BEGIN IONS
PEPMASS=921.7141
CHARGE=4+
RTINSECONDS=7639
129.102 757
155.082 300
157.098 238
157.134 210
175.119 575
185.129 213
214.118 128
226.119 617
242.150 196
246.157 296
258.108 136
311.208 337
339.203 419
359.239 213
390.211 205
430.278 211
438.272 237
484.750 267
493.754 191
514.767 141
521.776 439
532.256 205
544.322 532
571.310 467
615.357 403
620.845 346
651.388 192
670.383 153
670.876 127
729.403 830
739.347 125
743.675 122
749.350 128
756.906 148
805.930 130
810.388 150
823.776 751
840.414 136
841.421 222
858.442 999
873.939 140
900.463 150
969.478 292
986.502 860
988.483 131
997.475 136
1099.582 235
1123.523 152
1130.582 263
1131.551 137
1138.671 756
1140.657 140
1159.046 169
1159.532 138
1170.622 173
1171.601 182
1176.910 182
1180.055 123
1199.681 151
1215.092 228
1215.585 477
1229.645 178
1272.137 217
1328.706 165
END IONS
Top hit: (ac)-DGVDFGKWRAVLRIADQC(cam)PSSLAIQENANALAR, fairly high, 90%
Formula: C159H255N49O50S | Monoisotopic mass: 3682.8638 Da | Mass error: -9.9 ppm | Cleavages seen: 11 of 32 | Source protein: Fructose-bisphosphate aldolase B (ALDOB, P05062) | Protein positions: 141-173 | Order not shown by the fragments: D1-L22
Identified fragments:
mz,ion
858.442,y8
986.502,y9
729.403,y7
175.119,y1
544.322,y5
615.357,y6
246.157,y2
969.478,y9-NH3
484.750,y9-H2O 2+
1099.582,y10
841.421,y8-NH3
359.239,y3
430.278,y4
493.754,y9 2+
1170.622,y11

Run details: The sample was obtained from Homo sapiens. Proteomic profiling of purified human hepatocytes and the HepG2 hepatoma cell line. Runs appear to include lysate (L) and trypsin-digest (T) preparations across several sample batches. Proteolytic enzyme: trypsin. Fragmentation used: HCD.